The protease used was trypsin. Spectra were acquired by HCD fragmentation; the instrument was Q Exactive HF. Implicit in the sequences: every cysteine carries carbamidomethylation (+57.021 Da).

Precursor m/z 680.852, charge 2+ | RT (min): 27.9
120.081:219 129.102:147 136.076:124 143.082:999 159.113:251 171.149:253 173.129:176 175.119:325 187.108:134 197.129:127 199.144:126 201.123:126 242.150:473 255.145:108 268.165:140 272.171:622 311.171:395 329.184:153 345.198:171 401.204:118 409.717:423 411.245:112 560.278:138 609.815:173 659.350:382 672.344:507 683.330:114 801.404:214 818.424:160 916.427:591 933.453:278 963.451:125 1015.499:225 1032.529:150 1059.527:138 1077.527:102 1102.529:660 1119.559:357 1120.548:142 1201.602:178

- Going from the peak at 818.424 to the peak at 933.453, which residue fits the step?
  It works out to 115.029, which fits aspartate (D) (residue mass 115.027).

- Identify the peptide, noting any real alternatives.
  (carb)-VVSVDENFRPR, probability 0.90

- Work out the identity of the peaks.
  175.119 (y1), 272.171 (y2), 345.198 (y5^2), 818.424 (y6), 409.717 (y6^2), 933.453 (y7), 1032.529 (y8), 1119.559 (y9), 560.278 (y9^2), 609.815 (y10^2), 143.082 (b1), 242.150 (b2), 329.184 (b3), 255.145 (y2-NH3), 411.245 (y3-NH3), 801.404 (y6-NH3), 401.204 (y6-NH3^2), 916.427 (y7-NH3), 1015.499 (y8-NH3), 1102.529 (y9-NH3), 1201.602 (y10-NH3), 311.171 (b3-H2O), 672.344 (precursor-NH3^2), 159.113 (internal VS-CO), 187.108 (internal VS), 120.081 (imm(F))

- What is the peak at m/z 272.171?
  The identity of the m/z 272.171 peak is y2: the last 2 residues (PR), charge 1+.